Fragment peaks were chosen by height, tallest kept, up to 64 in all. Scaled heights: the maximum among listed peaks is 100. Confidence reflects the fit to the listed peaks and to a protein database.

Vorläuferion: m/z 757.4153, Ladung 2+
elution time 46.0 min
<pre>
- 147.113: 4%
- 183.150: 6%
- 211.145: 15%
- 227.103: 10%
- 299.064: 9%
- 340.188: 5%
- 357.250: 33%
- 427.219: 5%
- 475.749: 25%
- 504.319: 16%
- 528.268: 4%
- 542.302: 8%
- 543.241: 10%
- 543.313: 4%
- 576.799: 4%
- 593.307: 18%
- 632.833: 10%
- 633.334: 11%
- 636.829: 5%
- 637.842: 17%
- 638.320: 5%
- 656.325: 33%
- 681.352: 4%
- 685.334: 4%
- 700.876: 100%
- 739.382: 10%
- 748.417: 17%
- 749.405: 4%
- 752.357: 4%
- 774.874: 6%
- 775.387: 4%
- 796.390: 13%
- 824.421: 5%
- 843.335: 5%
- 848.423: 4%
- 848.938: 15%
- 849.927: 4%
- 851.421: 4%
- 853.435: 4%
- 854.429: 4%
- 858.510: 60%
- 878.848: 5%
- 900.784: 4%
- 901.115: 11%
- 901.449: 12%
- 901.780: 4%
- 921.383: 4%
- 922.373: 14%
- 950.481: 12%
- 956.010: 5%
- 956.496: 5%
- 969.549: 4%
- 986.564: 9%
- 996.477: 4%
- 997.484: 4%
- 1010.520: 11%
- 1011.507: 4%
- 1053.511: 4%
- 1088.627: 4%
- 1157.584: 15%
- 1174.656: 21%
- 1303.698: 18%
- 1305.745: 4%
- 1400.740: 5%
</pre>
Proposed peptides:
- IPESTQPGTVFPLK (confidence 0.99)
Molecular formula: C70H112N16O21
Theoretical neutral mass: 1512.8188 Da
Mass error: -1.8 ppm
From protein: Protocadherin beta-5 (PCDHB5, Q9Y5E4)
Residues: 142-155
Species: Homo sapiens
Marked peaks:
147.113	y1
357.250	y3
504.319	y4
858.510	y8
986.564	y9
1174.656	y11
1303.698	y12
1400.740	y13
700.876	y13²⁺
211.145	b2
340.188	b3
427.219	b4
528.268	b5
656.325	b6
1010.520	b10
1157.584	b11
969.549	y9-NH3
638.320	b6-H2O
183.150	a2
748.417	p-H2O²⁺
227.103	int. PE
543.241	int. PESTQ

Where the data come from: The sample derives from Homo sapiens. Enzymatic digestion was performed using trypsin. Ions fragmented via HCD.